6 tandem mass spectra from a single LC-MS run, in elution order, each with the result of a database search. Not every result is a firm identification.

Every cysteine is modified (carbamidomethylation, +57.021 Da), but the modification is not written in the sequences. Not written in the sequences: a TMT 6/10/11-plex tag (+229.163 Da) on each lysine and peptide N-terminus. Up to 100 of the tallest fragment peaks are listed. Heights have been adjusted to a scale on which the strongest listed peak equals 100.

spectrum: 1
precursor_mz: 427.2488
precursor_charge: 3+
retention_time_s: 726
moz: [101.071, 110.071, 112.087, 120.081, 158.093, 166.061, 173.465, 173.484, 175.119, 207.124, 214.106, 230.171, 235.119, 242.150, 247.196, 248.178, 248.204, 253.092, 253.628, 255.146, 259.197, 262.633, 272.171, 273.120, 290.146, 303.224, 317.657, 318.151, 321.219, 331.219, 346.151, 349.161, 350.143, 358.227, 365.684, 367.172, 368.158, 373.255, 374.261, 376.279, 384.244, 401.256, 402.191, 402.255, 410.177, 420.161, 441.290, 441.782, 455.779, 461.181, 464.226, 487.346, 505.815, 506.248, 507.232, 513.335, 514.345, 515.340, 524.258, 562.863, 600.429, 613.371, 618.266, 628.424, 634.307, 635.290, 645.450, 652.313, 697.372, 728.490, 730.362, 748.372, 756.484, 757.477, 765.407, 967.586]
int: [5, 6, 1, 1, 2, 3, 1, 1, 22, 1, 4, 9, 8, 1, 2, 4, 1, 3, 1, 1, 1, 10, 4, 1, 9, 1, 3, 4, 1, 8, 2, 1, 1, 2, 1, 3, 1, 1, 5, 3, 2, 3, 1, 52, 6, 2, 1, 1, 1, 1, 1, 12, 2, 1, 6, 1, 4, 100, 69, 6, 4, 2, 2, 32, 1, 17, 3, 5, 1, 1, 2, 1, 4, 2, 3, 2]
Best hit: TALLQPHDR
Confidence: 99%
Mods: only the fixed ones
Precursor mass error: -0.1 ppm
Precursor neutral mass: 1278.725 Da
Explained peaks: 101.07 Q immonium; 110.07 H immonium; 112.09 R-NH3 immonium; 158.09 y1-NH3; 175.12 y1; 207.12 PH-CO internal; 214.11 y3²⁺; 230.17 whole tag; 235.12 PH internal; 242.15 LQ internal; 253.09 HD internal; 253.63 y4-H2O²⁺; 262.63 y4²⁺; 273.12 y2-NH3; 290.15 y2; 303.22 a1; 317.66 y5-H2O²⁺; 318.15 y5-NH3²⁺; 331.22 b1; 350.14 PHD internal; 374.26 a2; 384.24 b2-H2O; 402.26 b2; 410.18 y3-NH3; 487.35 a3; 506.25 y4-H2O; 507.23 y4-NH3; 515.34 b3; 524.26 y4; 600.43 a4; 628.42 b4; 634.31 y5-H2O; 635.29 y5-NH3; 652.31 y5; 728.49 a5; 748.37 y6-NH3; 756.48 b5; 765.41 y6

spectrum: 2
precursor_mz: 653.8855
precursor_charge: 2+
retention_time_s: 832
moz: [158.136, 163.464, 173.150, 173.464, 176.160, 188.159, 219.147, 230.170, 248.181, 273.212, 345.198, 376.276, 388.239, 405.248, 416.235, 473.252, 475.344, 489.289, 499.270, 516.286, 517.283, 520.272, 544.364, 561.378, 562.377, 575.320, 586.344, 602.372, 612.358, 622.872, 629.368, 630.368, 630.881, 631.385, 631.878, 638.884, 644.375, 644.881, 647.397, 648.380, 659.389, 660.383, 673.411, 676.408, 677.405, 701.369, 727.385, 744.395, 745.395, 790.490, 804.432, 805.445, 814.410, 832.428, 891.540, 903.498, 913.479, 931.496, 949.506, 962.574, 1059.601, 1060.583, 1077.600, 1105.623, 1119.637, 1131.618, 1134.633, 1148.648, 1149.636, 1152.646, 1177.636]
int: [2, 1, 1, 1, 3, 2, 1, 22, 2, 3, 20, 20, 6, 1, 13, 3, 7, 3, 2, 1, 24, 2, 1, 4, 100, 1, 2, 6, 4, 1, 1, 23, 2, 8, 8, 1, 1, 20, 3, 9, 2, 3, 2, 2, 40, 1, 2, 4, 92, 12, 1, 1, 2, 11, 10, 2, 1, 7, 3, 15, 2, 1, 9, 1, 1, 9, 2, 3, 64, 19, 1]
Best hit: DATLN(+0.98)SVK
Confidence: 99%
Mods: deamidation on N5
Precursor mass error: +1.4 ppm
Precursor neutral mass: 1305.756 Da
Explained peaks: 230.17 whole tag; 345.20 b1; 376.28 y1; 388.24 a2; 416.24 b2; 475.34 y2; 489.29 a3; 499.27 b3-H2O; 517.28 b3; 544.36 y3-H2O; 562.38 y3; 602.37 a4; 612.36 b4-H2O; 630.37 b4; 644.88 precursor-H2O²⁺; 659.39 y4-H2O; 660.38 y4-NH3; 677.41 y4; 727.39 b5-H2O; 745.40 b5; 790.49 y5; 804.43 a6; 814.41 b6-H2O; 832.43 b6; 891.54 y6; 903.50 a7; 913.48 b7-H2O; 931.50 b7; 962.57 y7

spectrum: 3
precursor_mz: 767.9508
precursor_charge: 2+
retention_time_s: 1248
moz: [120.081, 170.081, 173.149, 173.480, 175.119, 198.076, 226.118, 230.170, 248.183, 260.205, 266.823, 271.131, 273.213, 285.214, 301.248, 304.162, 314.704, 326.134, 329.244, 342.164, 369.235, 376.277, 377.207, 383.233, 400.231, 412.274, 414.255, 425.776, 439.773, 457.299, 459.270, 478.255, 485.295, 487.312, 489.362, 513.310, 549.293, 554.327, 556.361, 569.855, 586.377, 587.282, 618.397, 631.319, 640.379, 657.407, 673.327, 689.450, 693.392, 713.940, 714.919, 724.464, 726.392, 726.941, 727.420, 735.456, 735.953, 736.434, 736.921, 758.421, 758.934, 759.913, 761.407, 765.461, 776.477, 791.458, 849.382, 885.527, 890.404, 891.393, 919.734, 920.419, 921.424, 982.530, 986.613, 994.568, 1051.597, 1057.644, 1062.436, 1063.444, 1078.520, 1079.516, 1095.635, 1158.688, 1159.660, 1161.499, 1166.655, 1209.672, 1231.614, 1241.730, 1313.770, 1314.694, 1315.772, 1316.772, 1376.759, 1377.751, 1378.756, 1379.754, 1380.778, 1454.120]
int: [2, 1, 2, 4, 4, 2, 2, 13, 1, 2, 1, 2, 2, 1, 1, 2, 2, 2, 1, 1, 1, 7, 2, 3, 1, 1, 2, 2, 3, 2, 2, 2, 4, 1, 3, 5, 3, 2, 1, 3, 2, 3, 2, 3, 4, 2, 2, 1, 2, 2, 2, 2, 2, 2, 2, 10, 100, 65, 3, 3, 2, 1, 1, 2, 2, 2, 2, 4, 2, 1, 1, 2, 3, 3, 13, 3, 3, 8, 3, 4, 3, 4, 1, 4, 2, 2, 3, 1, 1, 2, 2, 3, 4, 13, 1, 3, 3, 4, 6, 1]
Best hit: M(+15.99)TAPLSAELK
Confidence: 90%
Mods: oxidation on M1
Precursor mass error: +1.8 ppm
Precursor neutral mass: 1533.887 Da
Explained peaks: 230.17 whole tag; 376.28 y1; 377.21 b1; 414.26 b2-CH4SO; 478.26 b2; 485.30 y7-NH3²⁺; 489.36 y2; 549.29 b3; 735.95 precursor-CH4SO²⁺; 776.48 y5; 986.61 y7; 1057.64 y8; 1095.64 b9-CH4SO; 1158.69 y9

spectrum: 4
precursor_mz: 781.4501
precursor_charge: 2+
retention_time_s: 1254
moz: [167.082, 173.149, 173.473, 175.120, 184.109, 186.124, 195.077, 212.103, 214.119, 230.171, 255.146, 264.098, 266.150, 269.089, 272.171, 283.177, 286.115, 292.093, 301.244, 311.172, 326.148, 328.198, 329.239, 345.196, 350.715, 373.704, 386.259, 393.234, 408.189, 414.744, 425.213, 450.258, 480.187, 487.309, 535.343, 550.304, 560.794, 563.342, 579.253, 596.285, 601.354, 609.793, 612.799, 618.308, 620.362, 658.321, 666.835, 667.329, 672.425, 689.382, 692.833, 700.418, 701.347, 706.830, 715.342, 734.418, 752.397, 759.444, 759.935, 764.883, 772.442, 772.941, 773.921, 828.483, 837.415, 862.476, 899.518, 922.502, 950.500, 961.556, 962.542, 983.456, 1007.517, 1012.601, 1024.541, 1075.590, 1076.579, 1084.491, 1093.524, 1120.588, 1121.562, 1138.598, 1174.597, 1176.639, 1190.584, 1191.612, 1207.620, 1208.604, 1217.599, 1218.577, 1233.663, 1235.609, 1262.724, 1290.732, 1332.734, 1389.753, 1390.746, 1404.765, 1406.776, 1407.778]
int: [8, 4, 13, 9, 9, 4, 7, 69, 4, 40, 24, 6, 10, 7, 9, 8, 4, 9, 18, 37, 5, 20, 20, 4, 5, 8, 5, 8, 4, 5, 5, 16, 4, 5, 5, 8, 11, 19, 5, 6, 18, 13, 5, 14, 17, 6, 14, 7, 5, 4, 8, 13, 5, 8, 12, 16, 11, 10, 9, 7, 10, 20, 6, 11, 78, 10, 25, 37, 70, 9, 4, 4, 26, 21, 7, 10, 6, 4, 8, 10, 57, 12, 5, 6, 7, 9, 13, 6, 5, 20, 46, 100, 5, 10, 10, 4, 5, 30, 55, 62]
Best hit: none found
Precursor neutral mass: 1560.886 Da

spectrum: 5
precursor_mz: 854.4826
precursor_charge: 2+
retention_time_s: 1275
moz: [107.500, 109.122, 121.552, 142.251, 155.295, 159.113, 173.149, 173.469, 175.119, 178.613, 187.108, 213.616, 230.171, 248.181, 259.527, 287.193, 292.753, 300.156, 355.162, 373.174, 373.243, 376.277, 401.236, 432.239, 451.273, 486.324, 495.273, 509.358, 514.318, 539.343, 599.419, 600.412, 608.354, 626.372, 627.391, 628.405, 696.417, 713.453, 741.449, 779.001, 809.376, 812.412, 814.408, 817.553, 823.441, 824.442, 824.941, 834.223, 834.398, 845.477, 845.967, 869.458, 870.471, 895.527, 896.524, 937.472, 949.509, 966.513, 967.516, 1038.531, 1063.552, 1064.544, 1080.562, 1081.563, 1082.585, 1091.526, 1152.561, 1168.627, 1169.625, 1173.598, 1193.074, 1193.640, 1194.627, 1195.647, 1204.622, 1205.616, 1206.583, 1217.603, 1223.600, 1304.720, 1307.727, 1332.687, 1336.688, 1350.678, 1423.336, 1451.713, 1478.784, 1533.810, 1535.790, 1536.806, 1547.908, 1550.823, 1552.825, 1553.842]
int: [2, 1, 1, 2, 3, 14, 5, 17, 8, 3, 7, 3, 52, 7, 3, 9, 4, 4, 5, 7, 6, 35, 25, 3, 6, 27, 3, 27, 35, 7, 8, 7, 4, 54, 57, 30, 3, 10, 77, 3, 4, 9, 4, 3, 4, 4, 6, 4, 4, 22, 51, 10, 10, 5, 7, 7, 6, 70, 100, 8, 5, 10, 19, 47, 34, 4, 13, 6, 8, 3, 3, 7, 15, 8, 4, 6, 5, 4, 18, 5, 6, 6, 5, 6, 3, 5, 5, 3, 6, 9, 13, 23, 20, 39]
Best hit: GNLLNPGADSYK selected as M+1
Confidence: 99%
Mods: only the fixed ones
Precursor neutral mass: 1706.951 Da (M+1 peak)
Explained peaks: 230.17 whole tag; 287.19 b1; 373.24 a2; 376.28 y1; 401.24 b2; 486.32 a3; 514.32 b3; 539.34 y2; 626.37 y3; 713.45 a5; 741.45 b5; 845.48 precursor-NH3²⁺; 869.46 y6; 895.53 b7; 896.52 b7 13C; 966.51 y7; 967.52 y7 13C; 1080.56 y8; 1081.56 y8 13C; 1168.63 b10; 1169.63 b10 13C; 1193.64 y9

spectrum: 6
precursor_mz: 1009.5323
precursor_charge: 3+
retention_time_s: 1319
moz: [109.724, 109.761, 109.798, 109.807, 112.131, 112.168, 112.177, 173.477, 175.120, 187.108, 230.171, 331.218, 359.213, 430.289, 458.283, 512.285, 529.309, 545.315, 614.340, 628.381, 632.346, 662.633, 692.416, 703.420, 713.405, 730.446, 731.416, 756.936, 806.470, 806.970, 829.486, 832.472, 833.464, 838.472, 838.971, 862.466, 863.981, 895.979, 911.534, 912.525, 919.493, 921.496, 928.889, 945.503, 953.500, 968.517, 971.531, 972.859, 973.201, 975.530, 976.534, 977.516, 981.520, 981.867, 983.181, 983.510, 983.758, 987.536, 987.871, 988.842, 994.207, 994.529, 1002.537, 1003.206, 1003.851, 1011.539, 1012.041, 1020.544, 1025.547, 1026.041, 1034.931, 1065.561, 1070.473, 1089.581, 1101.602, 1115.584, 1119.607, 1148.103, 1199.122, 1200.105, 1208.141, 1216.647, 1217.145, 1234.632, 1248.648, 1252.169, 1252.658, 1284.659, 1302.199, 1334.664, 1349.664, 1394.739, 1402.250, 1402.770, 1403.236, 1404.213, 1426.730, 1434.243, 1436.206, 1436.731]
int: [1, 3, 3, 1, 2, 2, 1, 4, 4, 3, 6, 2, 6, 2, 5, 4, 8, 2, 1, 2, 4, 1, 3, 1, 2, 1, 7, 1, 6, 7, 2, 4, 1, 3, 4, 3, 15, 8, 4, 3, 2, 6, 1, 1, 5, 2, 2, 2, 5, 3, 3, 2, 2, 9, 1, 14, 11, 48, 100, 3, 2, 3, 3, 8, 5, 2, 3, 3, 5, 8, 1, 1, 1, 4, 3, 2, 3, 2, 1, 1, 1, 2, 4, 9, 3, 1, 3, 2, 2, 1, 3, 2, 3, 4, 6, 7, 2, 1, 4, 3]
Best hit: EVSSVTSTVN(+0.98)DVEKDM(+15.99)VTVPGTVR selected as M+2
Confidence: 90%
Mods: deamidation on N10 and oxidation on M16
Precursor neutral mass: 3025.575 Da (M+2 peak)
Explained peaks: 175.12 y1; 230.17 whole tag; 331.22 a1; 359.21 b1; 430.29 a2; 458.28 b2; 512.29 y5-NH3; 529.31 y5; 545.32 b3; 614.34 b4-H2O; 628.38 y6; 632.35 b4; 703.42 a5; 713.41 b5-H2O; 731.42 b5; 806.47 y13-CH4SO²⁺; 806.97 y13-CH4SO²⁺ 13C; 832.47 b6; 838.47 y13²⁺; 838.97 y13²⁺ 13C; 863.98 y14-CH4SO²⁺; 895.98 y14²⁺; 911.53 y9-CH4SO; 919.49 b7; 921.50 y15-CH4SO²⁺; 953.50 y15²⁺; 975.53 y9; 976.53 y9 13C; 987.54 precursor-CH4SO³⁺; 987.87 precursor-CH4SO³⁺ 13C; 994.53 y16-NH3²⁺; 1002.54 b8-H2O; 1003.21 precursor-NH3³⁺; 1020.54 b8; 1025.55 b15²⁺; 1026.04 b15²⁺ 13C; 1101.60 b9-H2O; 1119.61 b9; 1199.12 b18²⁺; 1216.65 b10-H2O; 1234.63 b10; 1248.65 b19²⁺; 1349.66 b11

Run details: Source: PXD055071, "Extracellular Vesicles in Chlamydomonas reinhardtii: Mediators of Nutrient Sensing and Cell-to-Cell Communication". The sample originates from Chlamydomonas reinhardtii. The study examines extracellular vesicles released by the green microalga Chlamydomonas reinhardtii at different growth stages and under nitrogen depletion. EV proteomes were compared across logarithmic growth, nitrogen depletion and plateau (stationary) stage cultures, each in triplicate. Enzyme used for proteolysis: trypsin. Fragmentation was carried out by HCD, with Orbitrap Fusion as the instrument.